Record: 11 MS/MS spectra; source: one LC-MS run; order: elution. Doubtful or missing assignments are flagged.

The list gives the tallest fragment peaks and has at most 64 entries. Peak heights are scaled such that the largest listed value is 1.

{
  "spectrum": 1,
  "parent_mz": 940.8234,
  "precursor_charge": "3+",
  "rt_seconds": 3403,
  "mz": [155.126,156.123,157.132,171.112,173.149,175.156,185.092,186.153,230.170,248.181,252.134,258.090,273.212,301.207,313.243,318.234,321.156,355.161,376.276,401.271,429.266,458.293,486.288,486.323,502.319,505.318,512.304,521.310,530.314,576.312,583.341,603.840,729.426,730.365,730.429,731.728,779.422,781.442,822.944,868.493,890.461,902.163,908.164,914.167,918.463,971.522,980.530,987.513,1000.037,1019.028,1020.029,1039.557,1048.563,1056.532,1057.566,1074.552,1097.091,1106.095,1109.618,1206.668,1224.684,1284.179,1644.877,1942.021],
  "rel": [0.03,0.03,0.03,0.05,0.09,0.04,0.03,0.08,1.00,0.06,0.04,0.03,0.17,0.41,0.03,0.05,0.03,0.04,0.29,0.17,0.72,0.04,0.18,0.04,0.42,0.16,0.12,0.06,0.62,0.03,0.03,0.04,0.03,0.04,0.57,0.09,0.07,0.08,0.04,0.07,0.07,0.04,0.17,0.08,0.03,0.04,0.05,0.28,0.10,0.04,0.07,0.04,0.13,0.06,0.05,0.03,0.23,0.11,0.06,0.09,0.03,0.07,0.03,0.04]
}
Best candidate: [TMT6plex]-AQTPPGPSLSGS[Phospho]K[TMT6plex]SPC[Carbamidomethyl]PQEK[TMT6plex]
Conf.: uncertain, 50%
Other possibilities: [TMT6plex]-AQTPPGPSLSGSK[TMT6plex]S[Phospho]PC[Carbamidomethyl]PQEK[TMT6plex] (uncertain, 40%); [TMT6plex]-AQTPPGPSLS[Phospho]GSK[TMT6plex]SPC[Carbamidomethyl]PQEK[TMT6plex] (outside chance, 5%)
Protein's organism: Homo sapiens
Ion assignments for the leading candidate:
230.170  tag ion
429.266  b2
530.314  b3
730.429  y4
502.319  a3
301.207  b1
376.276  y1
987.513  y6
1097.091  y17-H3PO4^2
273.212  a1
401.271  a2
908.164  precursor-H3PO4^3
505.318  y2
1048.563  y16-H3PO4^2
512.304  b3-H2O
1000.037  y15-H3PO4^2
781.442  b6
890.461  y5
868.493  b14-H3PO4^2
779.422  y10-H3PO4^2
1056.532  y7-H2O
252.134  internal PPG
971.522  y14-H3PO4^2
822.944  y11-H3PO4^2
355.161  internal PQE
185.092  internal PS
258.090  internal PC[Carbamidomethyl]
1644.877  y11-H3PO4
1074.552  y7

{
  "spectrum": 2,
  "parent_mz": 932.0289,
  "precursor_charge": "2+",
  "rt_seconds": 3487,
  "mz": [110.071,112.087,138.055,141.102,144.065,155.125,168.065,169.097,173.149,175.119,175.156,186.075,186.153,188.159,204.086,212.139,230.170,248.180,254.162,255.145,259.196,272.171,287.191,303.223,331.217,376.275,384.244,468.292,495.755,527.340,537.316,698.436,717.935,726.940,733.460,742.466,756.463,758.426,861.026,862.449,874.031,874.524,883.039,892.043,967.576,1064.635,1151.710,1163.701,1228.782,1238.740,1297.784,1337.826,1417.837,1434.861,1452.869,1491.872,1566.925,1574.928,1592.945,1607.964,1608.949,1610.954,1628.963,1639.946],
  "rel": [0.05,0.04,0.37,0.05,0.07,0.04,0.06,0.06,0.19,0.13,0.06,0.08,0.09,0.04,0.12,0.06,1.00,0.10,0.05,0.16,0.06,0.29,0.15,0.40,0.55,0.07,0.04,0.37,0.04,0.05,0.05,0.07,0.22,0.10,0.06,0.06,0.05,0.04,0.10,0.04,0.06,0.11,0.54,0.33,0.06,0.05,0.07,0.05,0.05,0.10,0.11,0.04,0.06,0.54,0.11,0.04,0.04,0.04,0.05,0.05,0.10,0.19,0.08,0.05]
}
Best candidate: [TMT6plex]-TPVSGSLK[TMT6plex]S[Phospho]PVPR
Conf.: secure, 99%
Error: +0.0 ppm
Share of listed intensity explained: 55%
Bonds covered: 6 of 12
Protein's organism: Homo sapiens
Residues whose order the peaks leave open: P2-V3, S4-S6, L7-S9, P10-V11
Ion assignments:
230.170  tag ion
331.217  b1
883.039  precursor-H3PO4^2
1434.861  y12-H3PO4
303.223  a1
468.292  y4
272.171  y2
717.935  y12-H3PO4^2
255.145  y2-NH3
175.119  y1
1297.784  b9-H3PO4
1238.740  y10-H3PO4
1151.710  y9-H3PO4
537.316  y5-H3PO4
527.340  b3
254.162  y2-H2O
112.087  imm R-NH3
758.426  b6

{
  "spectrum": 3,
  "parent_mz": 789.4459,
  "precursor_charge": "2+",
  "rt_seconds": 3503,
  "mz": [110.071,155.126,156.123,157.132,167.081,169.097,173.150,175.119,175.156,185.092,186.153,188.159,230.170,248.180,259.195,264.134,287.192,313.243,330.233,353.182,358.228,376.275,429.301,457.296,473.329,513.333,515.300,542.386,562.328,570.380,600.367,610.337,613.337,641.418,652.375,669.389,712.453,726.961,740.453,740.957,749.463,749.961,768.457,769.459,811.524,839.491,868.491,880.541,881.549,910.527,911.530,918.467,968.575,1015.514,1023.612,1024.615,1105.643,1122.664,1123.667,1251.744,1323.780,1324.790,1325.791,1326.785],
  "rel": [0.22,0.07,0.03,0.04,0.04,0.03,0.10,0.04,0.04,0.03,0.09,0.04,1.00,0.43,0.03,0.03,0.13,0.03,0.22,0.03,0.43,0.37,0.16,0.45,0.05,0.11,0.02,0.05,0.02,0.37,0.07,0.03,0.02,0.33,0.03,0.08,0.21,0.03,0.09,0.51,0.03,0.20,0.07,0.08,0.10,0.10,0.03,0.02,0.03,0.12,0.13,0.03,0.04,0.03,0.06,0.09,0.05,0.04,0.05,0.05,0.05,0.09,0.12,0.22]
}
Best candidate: [TMT6plex]-GAVLAAVS[Phospho]SHK[TMT6plex]
Conf.: secure, 98%
Error: +1.8 ppm
Share of listed intensity explained: 63%
Bonds covered: 10 of 10
Protein's organism: Homo sapiens
Residues whose order the peaks leave open: none
Ion assignments:
230.170  tag ion
457.296  b3
358.228  b2
570.380  b4
376.275  y1
641.418  b5
330.233  a2
110.071  imm H
712.453  b6
429.301  a3
287.192  b1
911.530  y7-H3PO4 isotope
910.527  y7-H3PO4
513.333  y2
839.491  y6-H3PO4
811.524  b7
740.453  precursor-H3PO4^2
669.389  y4-H3PO4
768.457  y5-H3PO4
600.367  y3
1023.612  y8-H3PO4
542.386  a4
259.195  a1
881.549  b8-H3PO4 isotope
880.541  b8-H3PO4

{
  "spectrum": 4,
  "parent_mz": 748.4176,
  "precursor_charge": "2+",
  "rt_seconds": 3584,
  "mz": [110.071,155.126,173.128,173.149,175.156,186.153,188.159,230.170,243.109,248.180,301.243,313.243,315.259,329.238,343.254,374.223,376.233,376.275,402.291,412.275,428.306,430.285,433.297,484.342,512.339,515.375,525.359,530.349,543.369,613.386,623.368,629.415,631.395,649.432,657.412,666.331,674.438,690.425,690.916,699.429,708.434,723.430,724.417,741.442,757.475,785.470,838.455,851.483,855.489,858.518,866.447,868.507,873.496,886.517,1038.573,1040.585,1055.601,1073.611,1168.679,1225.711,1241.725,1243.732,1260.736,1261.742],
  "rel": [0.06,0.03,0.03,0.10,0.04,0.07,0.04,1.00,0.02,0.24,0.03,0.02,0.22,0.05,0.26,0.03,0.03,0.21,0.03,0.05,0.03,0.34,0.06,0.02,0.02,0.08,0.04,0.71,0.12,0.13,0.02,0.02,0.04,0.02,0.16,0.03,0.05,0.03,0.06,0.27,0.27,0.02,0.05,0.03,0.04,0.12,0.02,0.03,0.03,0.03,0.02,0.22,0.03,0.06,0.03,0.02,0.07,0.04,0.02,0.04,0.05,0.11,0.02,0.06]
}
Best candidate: [TMT6plex]-ISINQT[Phospho]PGK[TMT6plex]
Conf.: secure, 99%
Error: -0.4 ppm
Share of listed intensity explained: 68%
Bonds covered: 8 of 8
Protein's organism: Homo sapiens
Residues whose order the peaks leave open: none
Ion assignments:
230.170  tag ion
530.349  y3
430.285  b2
699.429  precursor-H3PO4^2
343.254  b1
315.259  a1
868.507  b6-H3PO4
376.275  y1
657.412  b4
613.386  y4-H3PO4
543.369  b3
785.470  b5
515.375  a3
1055.601  y8-H3PO4
433.297  y2
412.275  b2-H2O
757.475  a5
525.359  b3-H2O
402.291  a2
741.442  y5-H3PO4
855.489  y6-H3PO4
629.415  a4
512.339  y3-H2O
243.109  internal NQ

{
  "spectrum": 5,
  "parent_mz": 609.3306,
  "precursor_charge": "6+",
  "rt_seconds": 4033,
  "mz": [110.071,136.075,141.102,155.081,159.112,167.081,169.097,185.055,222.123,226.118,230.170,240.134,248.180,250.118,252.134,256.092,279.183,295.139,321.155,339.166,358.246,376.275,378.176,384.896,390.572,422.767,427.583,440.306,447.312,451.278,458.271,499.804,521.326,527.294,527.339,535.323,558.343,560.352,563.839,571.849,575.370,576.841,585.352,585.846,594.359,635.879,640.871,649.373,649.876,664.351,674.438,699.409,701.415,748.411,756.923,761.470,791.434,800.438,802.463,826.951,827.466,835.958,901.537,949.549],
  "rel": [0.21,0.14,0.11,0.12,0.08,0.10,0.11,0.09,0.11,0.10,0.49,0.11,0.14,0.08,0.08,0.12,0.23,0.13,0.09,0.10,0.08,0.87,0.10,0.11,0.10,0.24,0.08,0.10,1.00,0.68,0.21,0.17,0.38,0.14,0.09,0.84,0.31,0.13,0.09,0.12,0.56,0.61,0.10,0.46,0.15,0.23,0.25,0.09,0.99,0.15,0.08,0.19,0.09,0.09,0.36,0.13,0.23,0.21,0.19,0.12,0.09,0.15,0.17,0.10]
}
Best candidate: [TMT6plex]-K[TMT6plex]QEGPATQVDSAVGTLPATS[Phospho]PQSTSVQAK[TMT6plex]
Conf.: uncertain, 50%
Other possibilities: [TMT6plex]-K[TMT6plex]QEGPATQVDSAVGT[Phospho]LPATSPQSTSVQAK[TMT6plex] (outside chance, 20%); [TMT6plex]-K[TMT6plex]QEGPATQVDSAVGTLPAT[Phospho]SPQSTSVQAK[TMT6plex] (outside chance, 10%); [TMT6plex]-K[TMT6plex]QEGPATQVDS[Phospho]AVGTLPATSPQSTSVQAK[TMT6plex] (outside chance, 5%); another sequence or form (outside chance, 15%)
Protein's organism: Homo sapiens
Ion assignments for the leading candidate:
447.312  y2
649.876  b8^2
376.275  y1
535.323  b6^2
451.278  b4^2
576.841  b7-H2O^2
575.370  y3
230.170  tag ion
585.846  b7^2
756.923  b10^2
558.343  y3-NH3
640.871  b8-H2O^2
422.767  b3^2
791.434  b11-H2O^2
800.438  b11^2
699.409  b9^2
499.804  b5^2
835.958  b12^2
761.470  y5
826.951  b12-H2O^2
155.081  internal GP
169.097  internal PA
141.102  internal PA-CO
949.549  y7
226.118  internal PQ
748.411  b10-NH3^2
674.438  y4
358.246  b2^2

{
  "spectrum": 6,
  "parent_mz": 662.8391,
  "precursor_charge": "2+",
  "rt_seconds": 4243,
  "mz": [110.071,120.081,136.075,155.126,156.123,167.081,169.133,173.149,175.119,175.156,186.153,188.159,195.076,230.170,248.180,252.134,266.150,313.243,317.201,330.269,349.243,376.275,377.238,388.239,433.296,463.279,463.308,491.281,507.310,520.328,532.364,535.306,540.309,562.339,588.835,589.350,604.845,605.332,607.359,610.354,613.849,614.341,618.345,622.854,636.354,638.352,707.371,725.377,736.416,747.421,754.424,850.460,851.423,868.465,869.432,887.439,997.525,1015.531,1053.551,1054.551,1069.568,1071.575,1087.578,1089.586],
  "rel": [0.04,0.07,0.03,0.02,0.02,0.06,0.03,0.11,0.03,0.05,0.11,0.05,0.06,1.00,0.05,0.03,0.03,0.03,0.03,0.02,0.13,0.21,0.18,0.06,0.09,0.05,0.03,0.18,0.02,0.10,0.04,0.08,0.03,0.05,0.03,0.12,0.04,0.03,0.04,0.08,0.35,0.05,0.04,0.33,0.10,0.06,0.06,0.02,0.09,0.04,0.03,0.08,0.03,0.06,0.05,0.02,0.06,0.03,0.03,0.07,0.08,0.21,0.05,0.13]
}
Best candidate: [TMT6plex]-FNFS[Phospho]GSK[TMT6plex]
Conf.: secure, 99%
Error: +0.5 ppm
Share of listed intensity explained: 50%
Bonds covered: 6 of 6
Protein's organism: Homo sapiens
Residues whose order the peaks leave open: none
Ion assignments:
230.170  tag ion
613.849  precursor-H3PO4^2
376.275  y1
491.281  b2
377.238  b1
349.243  a1
589.350  y4-H3PO4
520.328  y3
736.416  y5-H3PO4
610.354  a3
850.460  y6-H3PO4
120.081  imm F
638.352  b3
707.371  b4-H3PO4
463.308  y2
851.423  b6-H3PO4

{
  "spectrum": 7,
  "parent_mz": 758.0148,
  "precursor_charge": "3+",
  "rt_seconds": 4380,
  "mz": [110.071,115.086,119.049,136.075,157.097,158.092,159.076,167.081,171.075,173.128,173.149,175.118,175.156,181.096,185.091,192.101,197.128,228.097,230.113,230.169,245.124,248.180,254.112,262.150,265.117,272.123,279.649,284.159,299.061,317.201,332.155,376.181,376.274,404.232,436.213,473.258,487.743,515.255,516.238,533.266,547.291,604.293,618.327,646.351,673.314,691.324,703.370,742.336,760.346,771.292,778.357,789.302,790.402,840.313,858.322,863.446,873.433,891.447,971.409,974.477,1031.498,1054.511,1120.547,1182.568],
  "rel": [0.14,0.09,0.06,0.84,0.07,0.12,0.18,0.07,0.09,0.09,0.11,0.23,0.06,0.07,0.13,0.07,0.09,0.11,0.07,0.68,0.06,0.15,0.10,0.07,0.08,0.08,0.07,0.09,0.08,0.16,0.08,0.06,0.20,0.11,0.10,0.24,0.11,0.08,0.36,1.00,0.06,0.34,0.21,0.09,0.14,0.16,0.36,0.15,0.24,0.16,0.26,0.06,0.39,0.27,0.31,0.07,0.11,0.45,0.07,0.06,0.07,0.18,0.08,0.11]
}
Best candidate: [TMT6plex]-SSS[Phospho]MSSLTGAYTSGIPSSSR
Conf.: probable, 95%
Error: -3.0 ppm
Share of listed intensity explained: 73%
Bonds covered: 13 of 19
Protein's organism: Homo sapiens
Residues whose order the peaks leave open: S3-S5, S6-T8, G9-A10
Ion assignments:
533.266  y5
136.075  imm Y
230.169  tag ion
891.447  y9
790.402  y8
703.370  y7
516.238  y5-NH3
604.293  b4-H3PO4
858.322  b6-H2O
778.357  b6-H3PO4
473.258  b3-H3PO4
175.118  y1
1054.511  y10
159.076  internal TG
771.292  b5-H2O
691.324  b5-H3PO4
317.201  b1
185.091  internal PS
158.092  y1-NH3
1182.568  y12
404.232  b2
873.433  y9-H2O
254.112  internal PSS-H2O
436.213  y4
646.351  y6
265.117  internal YT
332.155  y3-NH3
272.123  internal PSS
515.255  y5-H2O
1120.547  b10-H3PO4
167.081  internal PS-H2O
230.113  internal TGA
262.150  y2
157.097  internal PS-CO
971.409  b7-H2O
245.124  y2-NH3
789.302  b5

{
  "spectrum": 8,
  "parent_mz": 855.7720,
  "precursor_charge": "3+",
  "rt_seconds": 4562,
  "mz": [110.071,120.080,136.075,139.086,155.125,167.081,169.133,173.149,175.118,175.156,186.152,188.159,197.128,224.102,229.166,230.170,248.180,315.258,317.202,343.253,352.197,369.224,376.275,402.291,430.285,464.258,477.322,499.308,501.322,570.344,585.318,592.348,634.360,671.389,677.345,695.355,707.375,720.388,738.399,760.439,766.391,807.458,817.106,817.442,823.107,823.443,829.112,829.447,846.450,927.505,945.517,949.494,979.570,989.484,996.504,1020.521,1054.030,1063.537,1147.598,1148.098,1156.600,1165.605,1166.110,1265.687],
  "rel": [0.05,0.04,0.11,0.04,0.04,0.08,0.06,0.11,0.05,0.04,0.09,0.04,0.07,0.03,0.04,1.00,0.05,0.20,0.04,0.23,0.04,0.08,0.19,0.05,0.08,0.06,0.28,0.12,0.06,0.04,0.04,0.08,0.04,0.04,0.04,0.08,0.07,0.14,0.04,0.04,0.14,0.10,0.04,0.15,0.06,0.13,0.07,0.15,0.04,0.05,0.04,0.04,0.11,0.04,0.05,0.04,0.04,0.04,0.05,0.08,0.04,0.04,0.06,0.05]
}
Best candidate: [TMT6plex]-LSS[Phospho]ATANALYSSNLRDDTK[TMT6plex]
Conf.: uncertain, 45%
Other possibilities: [TMT6plex]-LSSATANALY[Phospho]SSNLRDDTK[TMT6plex] (outside chance, 25%); [TMT6plex]-LSSATANALYSS[Phospho]NLRDDTK[TMT6plex] (outside chance, 15%); [TMT6plex]-LSSATANALYS[Phospho]SNLRDDTK[TMT6plex] (outside chance, 10%)
Protein's organism: Homo sapiens
Ion assignments for the leading candidate:
230.170  tag ion
477.322  y2
343.253  b1
315.258  a1
376.275  y1
823.443  precursor-H3PO4^3 isotope
499.308  b3-H3PO4
136.075  imm Y
592.348  y3
430.285  b2
707.375  y4
823.107  precursor-H3PO4^3
927.505  b8-H3PO4
402.291  a2
949.494  y15^2
570.344  b4-H3PO4
846.450  y5-NH3
671.389  b5-H3PO4

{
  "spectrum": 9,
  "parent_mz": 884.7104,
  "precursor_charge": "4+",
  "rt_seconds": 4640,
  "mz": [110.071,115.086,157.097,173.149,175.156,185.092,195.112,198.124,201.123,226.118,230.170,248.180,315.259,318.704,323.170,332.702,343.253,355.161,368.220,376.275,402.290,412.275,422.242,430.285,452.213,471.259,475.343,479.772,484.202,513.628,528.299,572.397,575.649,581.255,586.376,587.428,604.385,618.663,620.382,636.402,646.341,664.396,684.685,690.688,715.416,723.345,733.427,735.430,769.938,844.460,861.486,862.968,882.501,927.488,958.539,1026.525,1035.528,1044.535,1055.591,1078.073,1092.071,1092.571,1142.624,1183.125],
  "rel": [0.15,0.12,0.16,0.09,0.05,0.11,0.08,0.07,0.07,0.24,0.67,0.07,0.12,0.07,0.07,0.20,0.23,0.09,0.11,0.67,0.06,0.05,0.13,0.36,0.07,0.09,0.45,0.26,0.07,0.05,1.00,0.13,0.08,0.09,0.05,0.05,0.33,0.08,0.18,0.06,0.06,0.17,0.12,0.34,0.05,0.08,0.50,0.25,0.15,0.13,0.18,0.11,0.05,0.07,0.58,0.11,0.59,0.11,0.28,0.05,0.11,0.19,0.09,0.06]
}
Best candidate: [TMT6plex]-LSPHAFK[TMT6plex]TES[Phospho]GEETDLISPPQEEVK[TMT6plex]
Conf.: uncertain, 60%
Other possibilities: [TMT6plex]-LSPHAFK[TMT6plex]T[Phospho]ESGEETDLISPPQEEVK[TMT6plex] (outside chance, 35%)
Protein's organism: Homo sapiens
Ion assignments for the leading candidate:
528.299  y7^2
230.170  tag ion
376.275  y1
1035.528  b15-H3PO4^2
958.539  y6
733.427  y4
475.343  y2
430.285  b2
604.385  y3
1055.591  y7
479.772  y6^2
735.430  b5
226.118  internal PQ
343.253  b1
332.702  b4^2
1092.571  b16-H3PO4^2 isotope
861.486  y5
620.382  b7^2
664.396  b4
157.097  internal SP-CO
110.071  imm H
769.938  b10-H3PO4^2
844.460  y5-NH3
422.242  y5-H2O^2
315.259  a1
862.968  b12-H3PO4^2
368.220  b5^2
185.092  internal SP
1092.071  b16-H3PO4^2
1142.624  y8
355.161  internal PQE
471.259  y6-NH3^2
581.255  internal PPQEE
723.345  b15^3
195.112  internal PP
198.124  internal PQ-CO
452.213  internal PPQE
323.170  internal PPQ
484.202  internal PQEE
927.488  b13-H3PO4^2
201.123  internal IS
402.290  a2
636.402  a4
586.376  y3-H2O
882.501  b6
412.275  b2-H2O
715.416  y4-H2O

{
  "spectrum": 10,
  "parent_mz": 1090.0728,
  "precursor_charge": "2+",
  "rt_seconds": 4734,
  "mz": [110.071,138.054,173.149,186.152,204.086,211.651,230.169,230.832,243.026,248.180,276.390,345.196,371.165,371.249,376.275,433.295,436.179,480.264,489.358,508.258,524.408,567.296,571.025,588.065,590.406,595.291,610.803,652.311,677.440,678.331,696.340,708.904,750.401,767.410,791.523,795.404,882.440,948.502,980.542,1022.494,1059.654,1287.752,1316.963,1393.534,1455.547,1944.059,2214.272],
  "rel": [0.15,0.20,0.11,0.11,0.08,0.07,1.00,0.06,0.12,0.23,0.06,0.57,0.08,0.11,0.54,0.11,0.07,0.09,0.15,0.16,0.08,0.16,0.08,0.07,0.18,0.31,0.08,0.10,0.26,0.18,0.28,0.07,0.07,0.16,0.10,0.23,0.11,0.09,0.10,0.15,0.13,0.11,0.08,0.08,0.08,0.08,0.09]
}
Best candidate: [TMT6plex]-DYSTVSAS[Phospho]PTALSTLK[TMT6plex]
Conf.: secure, 98%
Error: +3.8 ppm
Share of listed intensity explained: 61%
Bonds covered: 11 of 15
Protein's organism: Homo sapiens
Residues whose order the peaks leave open: A7-S8, P9-L12
Ion assignments:
230.169  tag ion
345.196  b1
376.275  y1
595.291  b3
696.340  b4
677.440  y4
795.404  b5
590.406  y3
678.331  b4-H2O
508.258  b2
767.410  a5
567.296  a3
489.358  y2
1022.494  b8-H3PO4
1059.654  y8
882.440  b6
480.264  a2

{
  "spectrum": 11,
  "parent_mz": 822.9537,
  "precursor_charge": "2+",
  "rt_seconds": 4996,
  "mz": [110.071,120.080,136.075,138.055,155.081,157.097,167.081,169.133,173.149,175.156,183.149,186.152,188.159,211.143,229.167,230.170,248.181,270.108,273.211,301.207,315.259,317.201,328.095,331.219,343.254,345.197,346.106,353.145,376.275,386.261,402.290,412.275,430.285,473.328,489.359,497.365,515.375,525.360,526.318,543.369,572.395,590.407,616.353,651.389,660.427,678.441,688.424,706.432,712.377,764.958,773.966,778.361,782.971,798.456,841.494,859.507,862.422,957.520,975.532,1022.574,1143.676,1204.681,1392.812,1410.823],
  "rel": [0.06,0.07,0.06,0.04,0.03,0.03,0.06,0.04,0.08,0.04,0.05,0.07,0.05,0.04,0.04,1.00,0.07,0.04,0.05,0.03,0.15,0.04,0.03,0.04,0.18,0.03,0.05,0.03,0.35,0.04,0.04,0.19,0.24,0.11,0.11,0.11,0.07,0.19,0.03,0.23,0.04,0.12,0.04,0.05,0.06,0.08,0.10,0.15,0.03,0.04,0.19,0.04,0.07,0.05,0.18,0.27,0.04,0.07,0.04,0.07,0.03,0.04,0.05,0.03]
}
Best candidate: [TMT6plex]-LSLYPGDT[Phospho]IK[TMT6plex]
Conf.: favoured, 65%
Other possibilities: [TMT6plex]-LS[Phospho]LYPGDTIK[TMT6plex] (outside chance, 30%)
Protein's organism: Homo sapiens
Ion assignments for the leading candidate:
230.170  tag ion
376.275  y1
430.285  b2
543.369  b3
525.360  b3-H2O
412.275  b2-H2O
773.966  precursor-H3PO4^2
343.254  b1
841.494  y6-H3PO4
315.259  a1
706.432  b4
489.359  y2
688.424  b4-H2O
678.441  a4
515.375  a3
957.520  b7-H2O
136.075  imm Y
975.532  b7
572.395  y3-H3PO4
1204.681  y9-H3PO4
270.108  internal PGD
402.290  a2
155.081  internal PG

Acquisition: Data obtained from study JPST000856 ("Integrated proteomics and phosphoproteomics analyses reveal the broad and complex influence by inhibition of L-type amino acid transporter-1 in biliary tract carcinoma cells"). The sample was prepared from Homo sapiens. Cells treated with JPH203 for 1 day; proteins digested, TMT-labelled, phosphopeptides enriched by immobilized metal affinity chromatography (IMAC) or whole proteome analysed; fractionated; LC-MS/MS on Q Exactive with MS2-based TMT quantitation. The sample: strain: HuCCT1; material: biliary tract cancer cells; extract: IMAC phosphopeptide enrichment. The proteins had been digested by trypsin. Tandem mass spectra were obtained on Q Exactive.